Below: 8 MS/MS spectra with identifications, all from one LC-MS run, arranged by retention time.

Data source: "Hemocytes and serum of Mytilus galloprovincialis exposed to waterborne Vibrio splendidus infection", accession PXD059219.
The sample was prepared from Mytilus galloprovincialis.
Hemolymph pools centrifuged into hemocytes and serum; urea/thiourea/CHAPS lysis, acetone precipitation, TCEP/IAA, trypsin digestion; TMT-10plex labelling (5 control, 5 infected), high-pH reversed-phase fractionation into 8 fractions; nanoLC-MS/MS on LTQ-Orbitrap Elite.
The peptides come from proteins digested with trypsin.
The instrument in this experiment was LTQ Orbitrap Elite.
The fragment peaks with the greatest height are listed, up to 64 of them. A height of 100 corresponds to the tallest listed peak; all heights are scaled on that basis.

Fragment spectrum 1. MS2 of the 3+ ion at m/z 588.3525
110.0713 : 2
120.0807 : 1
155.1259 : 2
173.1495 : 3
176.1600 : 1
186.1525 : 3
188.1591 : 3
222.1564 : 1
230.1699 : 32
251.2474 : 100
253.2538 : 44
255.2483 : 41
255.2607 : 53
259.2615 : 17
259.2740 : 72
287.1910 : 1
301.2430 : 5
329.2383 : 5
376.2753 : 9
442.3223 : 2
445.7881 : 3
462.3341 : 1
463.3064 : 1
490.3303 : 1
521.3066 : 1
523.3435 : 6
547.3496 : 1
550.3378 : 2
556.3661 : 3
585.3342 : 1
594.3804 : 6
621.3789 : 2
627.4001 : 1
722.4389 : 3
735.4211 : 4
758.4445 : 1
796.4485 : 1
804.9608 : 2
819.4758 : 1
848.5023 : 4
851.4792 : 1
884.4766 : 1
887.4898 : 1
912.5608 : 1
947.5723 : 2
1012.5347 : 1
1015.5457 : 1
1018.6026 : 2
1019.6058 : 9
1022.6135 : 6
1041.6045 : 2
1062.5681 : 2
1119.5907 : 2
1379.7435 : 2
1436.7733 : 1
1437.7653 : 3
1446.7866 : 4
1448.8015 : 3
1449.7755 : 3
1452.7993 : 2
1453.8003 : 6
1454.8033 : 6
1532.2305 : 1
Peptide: [TMT6plex]-GK[TMT6plex]GPNEQAFK[TMT6plex] (0.90)
Calculated monoisotopic mass: 1762.0346 Da
Error: +0.6 ppm
Source protein: UspA domain-containing protein (MGAL_10B067044, A0A8B6GA85)
Neutral mass: 1762.036 Da
Peak labels: 120.0807 imm F, 230.1699 cleaved tag, 287.1910 b1, 376.2753 y1, 521.3066 b6^2, 523.3435 y2, 585.3342 b7^2, 594.3804 y3, 722.4389 y4, 851.4792 y5, 912.5608 b5, 1041.6045 b6, 1062.5681 y7, 1119.5907 y8
Probably co-isolated: [TMT6plex]-VINASSK[TMT6plex]/2 at m/z 588.87, with 442.3223 b2, 463.3064 y2, 550.3378 y3, 556.3661 b3, 621.3789 y4, 627.4001 b4, 735.4211 y5, 848.5023 y6

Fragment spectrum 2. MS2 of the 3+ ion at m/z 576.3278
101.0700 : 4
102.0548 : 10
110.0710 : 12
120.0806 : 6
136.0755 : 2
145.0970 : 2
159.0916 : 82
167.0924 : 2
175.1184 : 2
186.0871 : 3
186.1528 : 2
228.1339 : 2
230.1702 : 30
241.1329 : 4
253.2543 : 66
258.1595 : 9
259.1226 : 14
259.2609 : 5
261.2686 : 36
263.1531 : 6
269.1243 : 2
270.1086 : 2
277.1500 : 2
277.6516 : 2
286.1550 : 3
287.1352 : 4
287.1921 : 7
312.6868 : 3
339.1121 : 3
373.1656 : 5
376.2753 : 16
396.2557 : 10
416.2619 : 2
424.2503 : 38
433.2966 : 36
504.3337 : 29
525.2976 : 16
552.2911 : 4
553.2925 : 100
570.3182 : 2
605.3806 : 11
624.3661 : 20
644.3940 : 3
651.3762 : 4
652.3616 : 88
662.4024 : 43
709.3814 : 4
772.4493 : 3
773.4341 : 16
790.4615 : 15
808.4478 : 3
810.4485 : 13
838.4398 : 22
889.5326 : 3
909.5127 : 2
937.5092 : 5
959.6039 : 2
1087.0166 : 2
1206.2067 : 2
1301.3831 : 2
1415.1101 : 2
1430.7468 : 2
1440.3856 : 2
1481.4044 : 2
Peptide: [TMT6plex]-GHEVWVQGTAGK[TMT6plex] (0.99)
Calculated monoisotopic mass: 1725.9568 Da
Error: +2.8 ppm
Source protein: Putative C1q domain containing protein MgC1q24 (MgC1q24, F0V461)
Neutral mass: 1725.962 Da
Peak labels: 101.0700 imm Q, 102.0548 imm E, 110.0710 imm H, 159.0916 imm W, 186.0871 internal QG, 228.1339 internal VQ, 230.1702 cleaved tag, 258.1595 internal VW-28, 269.1243 internal QGT-18, 277.1500 b3^2, 286.1550 internal VW, 287.1352 internal QGT, 287.1921 b1, 376.2753 y1, 396.2557 a2, 424.2503 b2, 433.2966 y2, 504.3337 y3, 525.2976 a3, 553.2925 b3, 570.3182 parent-18^3, 605.3806 y4, 624.3661 a4, 644.3940 y5-18, 652.3616 b4, 662.4024 y5, 772.4493 y6-18, 773.4341 y6-17, 790.4615 y6, 810.4485 a5, 838.4398 b5, 889.5326 y7, 909.5127 a6, 937.5092 b6

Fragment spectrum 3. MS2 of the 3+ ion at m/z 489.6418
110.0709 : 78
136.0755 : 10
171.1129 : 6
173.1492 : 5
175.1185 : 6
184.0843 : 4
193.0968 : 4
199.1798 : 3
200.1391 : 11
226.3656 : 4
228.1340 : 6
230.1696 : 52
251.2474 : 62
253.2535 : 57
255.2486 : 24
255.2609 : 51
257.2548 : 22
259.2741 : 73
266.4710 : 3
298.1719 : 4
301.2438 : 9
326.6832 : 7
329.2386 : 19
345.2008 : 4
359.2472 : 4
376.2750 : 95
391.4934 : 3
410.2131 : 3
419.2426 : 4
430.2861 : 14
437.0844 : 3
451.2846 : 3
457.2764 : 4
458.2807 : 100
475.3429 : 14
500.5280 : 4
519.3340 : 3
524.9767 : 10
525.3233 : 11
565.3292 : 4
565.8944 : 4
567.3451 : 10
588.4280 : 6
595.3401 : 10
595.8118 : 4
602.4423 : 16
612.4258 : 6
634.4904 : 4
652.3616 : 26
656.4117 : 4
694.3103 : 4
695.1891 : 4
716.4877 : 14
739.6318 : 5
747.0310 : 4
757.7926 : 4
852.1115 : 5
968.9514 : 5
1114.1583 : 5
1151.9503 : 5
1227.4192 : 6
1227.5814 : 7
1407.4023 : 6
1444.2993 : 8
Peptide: [TMT6plex]-VEHGVNLIK[TMT6plex] (0.99)
Calculated monoisotopic mass: 1465.9022 Da
Error: +0.9 ppm
Neutral mass: 1465.904 Da
Peak labels: 110.0709 imm H, 200.1391 internal NL-28, 228.1340 internal NL, 230.1696 cleaved tag, 298.1719 b3^2, 301.2438 a1, 326.6832 b4^2, 329.2386 b1, 359.2472 y1-17, 376.2750 y1, 430.2861 a2, 458.2807 b2, 567.3451 a3, 595.3401 b3, 602.4423 y3, 652.3616 b4, 716.4877 y4

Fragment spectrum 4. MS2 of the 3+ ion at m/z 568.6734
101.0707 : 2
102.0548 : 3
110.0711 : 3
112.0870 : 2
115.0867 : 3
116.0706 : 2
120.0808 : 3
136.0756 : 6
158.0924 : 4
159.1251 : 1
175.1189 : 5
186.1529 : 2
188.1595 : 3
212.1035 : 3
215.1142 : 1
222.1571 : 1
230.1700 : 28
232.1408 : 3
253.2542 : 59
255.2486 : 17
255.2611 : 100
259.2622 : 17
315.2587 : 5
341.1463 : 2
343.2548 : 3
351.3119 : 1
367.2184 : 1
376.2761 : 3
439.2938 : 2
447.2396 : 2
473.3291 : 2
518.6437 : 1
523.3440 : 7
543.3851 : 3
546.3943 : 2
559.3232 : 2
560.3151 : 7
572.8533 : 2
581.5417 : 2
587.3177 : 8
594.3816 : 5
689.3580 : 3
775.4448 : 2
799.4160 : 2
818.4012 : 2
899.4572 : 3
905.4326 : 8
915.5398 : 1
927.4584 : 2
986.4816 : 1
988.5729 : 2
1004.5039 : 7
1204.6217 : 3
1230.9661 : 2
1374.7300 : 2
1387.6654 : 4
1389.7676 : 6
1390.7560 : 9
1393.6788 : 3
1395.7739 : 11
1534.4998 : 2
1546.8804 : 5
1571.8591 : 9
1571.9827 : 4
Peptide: [TMT6plex]-LK[TMT6plex]VSEELSQGR (0.90)
Calculated monoisotopic mass: 1702.9983 Da
Error: +0.0 ppm
Neutral mass: 1702.998 Da
Peak labels: 101.0707 imm Q, 102.0548 imm E, 112.0870 imm R-17, 158.0924 y1-17, 175.1189 y1, 215.1142 y2-17, 230.1700 cleaved tag, 232.1408 y2, 315.2587 a1, 343.2548 b1, 560.3151 y5, 572.8533 b6^2, 689.3580 y6, 818.4012 y7, 905.4326 y8, 1004.5039 y9

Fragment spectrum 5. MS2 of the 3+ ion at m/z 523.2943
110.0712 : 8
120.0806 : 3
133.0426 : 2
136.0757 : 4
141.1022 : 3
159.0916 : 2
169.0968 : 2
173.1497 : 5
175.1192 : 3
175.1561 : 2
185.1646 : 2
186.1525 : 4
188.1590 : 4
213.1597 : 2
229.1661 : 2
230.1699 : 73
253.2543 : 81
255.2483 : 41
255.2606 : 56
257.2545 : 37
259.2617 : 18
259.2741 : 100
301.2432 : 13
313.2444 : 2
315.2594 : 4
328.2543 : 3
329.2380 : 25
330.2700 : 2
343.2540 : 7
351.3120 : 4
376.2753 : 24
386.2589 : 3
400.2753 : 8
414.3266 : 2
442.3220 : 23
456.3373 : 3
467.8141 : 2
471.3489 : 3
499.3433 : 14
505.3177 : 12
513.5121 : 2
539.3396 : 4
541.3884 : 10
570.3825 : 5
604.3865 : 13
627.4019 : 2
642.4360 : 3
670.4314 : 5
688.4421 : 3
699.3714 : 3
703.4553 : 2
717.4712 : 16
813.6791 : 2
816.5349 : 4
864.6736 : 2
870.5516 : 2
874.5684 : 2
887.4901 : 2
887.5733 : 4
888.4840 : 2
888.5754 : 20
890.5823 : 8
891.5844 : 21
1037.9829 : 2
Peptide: [TMT6plex]-IGVAGQNC[Carbamidomethyl]YK[TMT6plex] (0.90)
Calculated monoisotopic mass: 1566.8594 Da
Error: +1.1 ppm
Neutral mass: 1566.861 Da
Peak labels: 133.0426 imm C(cam), 136.0757 imm Y, 230.1699 cleaved tag, 315.2594 a1, 343.2540 b1, 376.2753 y1, 400.2753 b2, 471.3489 a3, 499.3433 b3, 539.3396 y2, 570.3825 b4, 627.4019 b5, 699.3714 y3

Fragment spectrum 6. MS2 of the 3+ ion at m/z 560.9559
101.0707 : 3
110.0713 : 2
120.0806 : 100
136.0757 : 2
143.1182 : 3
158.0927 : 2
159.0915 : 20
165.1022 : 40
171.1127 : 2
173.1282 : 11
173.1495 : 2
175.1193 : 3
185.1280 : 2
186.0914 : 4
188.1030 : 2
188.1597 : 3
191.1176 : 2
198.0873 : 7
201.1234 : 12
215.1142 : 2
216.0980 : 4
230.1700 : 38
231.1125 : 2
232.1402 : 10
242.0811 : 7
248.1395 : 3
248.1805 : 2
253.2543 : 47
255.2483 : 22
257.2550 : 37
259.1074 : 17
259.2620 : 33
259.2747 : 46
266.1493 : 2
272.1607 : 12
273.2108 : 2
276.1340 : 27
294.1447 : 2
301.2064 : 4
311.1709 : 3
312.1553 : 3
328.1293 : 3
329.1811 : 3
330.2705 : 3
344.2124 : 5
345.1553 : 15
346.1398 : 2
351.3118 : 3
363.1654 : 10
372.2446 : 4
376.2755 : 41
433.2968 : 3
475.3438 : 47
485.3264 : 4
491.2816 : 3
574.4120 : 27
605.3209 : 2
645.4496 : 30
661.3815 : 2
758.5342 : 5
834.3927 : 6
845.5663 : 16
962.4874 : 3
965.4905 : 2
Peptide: [TMT6plex]-NFNNDWNNGK[TMT6plex] (0.99)
Calculated monoisotopic mass: 1679.8422 Da
Error: +2.2 ppm
Neutral mass: 1679.846 Da
Peak labels: 120.0806 imm F, 159.0915 imm W, 230.1700 cleaved tag, 344.2124 b1, 376.2755 y1, 433.2968 y2, 491.2816 b2, 605.3209 b3, 661.3815 y4, 834.3927 b5, 962.4874 y6

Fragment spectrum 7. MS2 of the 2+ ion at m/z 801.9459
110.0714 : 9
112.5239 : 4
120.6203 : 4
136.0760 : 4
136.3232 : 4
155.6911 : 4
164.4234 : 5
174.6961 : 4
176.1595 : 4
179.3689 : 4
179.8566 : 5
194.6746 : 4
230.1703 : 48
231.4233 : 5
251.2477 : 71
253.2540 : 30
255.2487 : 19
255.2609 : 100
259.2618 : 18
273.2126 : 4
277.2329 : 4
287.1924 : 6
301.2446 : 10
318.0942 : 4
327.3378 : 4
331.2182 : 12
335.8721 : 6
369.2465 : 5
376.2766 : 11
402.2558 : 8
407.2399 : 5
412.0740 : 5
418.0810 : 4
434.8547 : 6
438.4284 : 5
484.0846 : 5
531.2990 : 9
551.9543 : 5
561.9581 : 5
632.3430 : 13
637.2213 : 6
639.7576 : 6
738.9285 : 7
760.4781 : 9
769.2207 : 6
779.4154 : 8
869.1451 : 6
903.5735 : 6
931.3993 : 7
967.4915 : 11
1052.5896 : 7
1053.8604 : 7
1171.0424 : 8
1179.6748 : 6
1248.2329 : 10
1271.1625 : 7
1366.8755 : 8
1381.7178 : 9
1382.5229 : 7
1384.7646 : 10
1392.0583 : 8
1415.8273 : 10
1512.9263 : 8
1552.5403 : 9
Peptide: [TMT6plex]-TAETFTSIM[Oxidation]K[TMT6plex] (0.90)
Calculated monoisotopic mass: 1601.8740 Da
Error: +2.0 ppm
Source protein: Uncharacterized protein (MGAL_10B032349, A0A8B6FAJ5)
Neutral mass: 1601.877 Da
Peak labels: 230.1703 cleaved tag, 331.2182 b1, 376.2766 y1, 402.2558 b2, 531.2990 b3, 632.3430 b4, 760.4781 y5-64, 779.4154 b5, 967.4915 b7

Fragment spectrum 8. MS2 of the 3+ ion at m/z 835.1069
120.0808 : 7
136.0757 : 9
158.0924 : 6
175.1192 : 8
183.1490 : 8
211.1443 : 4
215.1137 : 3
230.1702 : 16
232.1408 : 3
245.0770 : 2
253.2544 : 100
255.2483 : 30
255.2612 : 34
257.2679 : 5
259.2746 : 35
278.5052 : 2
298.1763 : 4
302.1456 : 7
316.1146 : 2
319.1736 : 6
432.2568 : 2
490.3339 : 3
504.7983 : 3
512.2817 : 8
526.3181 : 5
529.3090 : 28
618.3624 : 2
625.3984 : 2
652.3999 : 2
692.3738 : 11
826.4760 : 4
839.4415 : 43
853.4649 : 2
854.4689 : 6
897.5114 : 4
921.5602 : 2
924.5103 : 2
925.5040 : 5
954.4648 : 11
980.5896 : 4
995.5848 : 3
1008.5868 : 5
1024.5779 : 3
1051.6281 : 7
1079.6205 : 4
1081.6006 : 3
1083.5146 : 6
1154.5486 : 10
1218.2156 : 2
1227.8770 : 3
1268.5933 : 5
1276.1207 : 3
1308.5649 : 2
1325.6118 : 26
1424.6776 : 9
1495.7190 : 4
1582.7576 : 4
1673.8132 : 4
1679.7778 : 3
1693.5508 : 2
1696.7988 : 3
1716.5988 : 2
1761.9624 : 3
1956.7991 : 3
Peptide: [TMT6plex]-GK[TMT6plex]YNSAVGNAEDFYPLSGR (0.99)
Calculated monoisotopic mass: 2502.2909 Da
Error: +3.2 ppm
Source protein: Uncharacterized protein (MGAL_10B048265, A0A8B6FMY9)
Neutral mass: 2502.299 Da
Peak labels: 120.0808 imm F, 136.0757 imm Y, 158.0924 y1-17, 175.1192 y1, 183.1490 internal PL-28, 211.1443 internal PL, 215.1137 y2-17, 230.1702 cleaved tag, 232.1408 y2, 245.0770 internal ED, 298.1763 internal PLS, 302.1456 y3-17, 316.1146 internal AED, 319.1736 y3, 432.2568 y4, 504.7983 b5^2, 512.2817 y5-17, 529.3090 y5, 618.3624 b8^2, 692.3738 y6, 839.4415 y7, 921.5602 b4, 954.4648 y8, 980.5896 a5, 1008.5868 b5, 1051.6281 a6, 1079.6205 b6, 1083.5146 y9, 1154.5486 y10, 1268.5933 y11, 1325.6118 y12, 1424.6776 y13, 1495.7190 y14, 1582.7576 y15, 1679.7778 y16-17, 1696.7988 y16